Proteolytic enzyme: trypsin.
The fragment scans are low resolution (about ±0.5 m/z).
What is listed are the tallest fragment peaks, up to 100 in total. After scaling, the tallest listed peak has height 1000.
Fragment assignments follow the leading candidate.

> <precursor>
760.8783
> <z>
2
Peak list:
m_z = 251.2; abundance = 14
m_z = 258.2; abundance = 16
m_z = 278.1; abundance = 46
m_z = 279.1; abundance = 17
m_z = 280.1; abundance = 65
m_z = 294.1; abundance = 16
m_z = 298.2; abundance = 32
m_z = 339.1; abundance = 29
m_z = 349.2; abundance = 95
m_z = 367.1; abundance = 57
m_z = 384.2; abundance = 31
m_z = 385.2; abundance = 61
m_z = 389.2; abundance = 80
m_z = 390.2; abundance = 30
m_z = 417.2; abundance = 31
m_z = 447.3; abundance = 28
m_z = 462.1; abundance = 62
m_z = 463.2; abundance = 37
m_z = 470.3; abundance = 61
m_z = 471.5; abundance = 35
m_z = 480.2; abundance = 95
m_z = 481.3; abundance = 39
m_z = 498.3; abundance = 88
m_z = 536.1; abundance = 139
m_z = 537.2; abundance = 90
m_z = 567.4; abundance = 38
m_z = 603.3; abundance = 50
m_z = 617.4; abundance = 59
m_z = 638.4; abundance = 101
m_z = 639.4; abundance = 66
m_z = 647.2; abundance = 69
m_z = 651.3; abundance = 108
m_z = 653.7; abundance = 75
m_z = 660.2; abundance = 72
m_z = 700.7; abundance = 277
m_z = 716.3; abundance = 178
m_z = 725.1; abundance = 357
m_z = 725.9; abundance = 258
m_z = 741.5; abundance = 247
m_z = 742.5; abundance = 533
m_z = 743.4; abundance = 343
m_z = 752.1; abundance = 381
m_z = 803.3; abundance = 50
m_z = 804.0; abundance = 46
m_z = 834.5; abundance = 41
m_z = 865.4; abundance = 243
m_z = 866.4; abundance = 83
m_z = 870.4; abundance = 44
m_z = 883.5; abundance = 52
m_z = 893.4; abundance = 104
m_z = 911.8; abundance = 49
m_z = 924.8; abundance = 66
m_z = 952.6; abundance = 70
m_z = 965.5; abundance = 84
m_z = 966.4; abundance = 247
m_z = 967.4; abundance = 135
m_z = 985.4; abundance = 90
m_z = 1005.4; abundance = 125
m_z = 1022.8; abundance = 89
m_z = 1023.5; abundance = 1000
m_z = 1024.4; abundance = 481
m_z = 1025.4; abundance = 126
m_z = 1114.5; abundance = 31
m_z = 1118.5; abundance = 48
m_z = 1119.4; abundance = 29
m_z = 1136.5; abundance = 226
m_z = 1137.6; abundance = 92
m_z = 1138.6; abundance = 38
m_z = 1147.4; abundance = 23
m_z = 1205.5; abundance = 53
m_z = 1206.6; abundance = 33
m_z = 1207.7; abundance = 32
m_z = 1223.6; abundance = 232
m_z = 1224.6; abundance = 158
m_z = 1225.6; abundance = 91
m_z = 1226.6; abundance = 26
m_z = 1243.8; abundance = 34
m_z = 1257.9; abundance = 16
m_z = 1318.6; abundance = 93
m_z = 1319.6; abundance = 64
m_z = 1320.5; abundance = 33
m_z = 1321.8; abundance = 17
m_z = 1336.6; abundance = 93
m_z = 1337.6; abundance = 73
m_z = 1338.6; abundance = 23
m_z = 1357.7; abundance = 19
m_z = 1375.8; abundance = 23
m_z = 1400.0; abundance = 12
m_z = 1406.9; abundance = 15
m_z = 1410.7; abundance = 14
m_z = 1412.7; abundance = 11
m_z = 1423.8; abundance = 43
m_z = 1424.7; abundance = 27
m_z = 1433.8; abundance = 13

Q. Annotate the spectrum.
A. 278.1: y2 +MK, 536.1: y4 +EE, 651.3: y5 +D, 865.4: y7 +IT, 966.4: y8 +T, 1023.5: y9 +G, 1136.5: y10 +L, 1223.6: y11 +S, 1336.6: y12 +L, 298.2: b3 +PSL, 385.2: b4 +S, 498.3: b5 +L, 870.4: b9, 985.4: b10 +D, 1114.5: b11 +E, 389.2: y3-H2O, 1005.4: y9-H2O, 1118.5: y10-H2O, 1205.5: y11-H2O, 1318.6: y12-H2O, 280.1: b3-H2O, 367.1: b4-H2O, 480.2: b5-H2O, 638.4: b7-H2O, 470.3: a5, 741.5: a8, 752.1: parent-H2O^2, 866.4: y7 M+1, 967.4: y8 M+1, 1024.4: y9 M+1, 1137.6: y10 M+1, 1224.6: y11 M+1, 1337.6: y12 M+1

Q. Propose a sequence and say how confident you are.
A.
#1 PSLSLGTITDEEMK - 90%
#2 GNIVITGSKDNSC(cam)R - 5%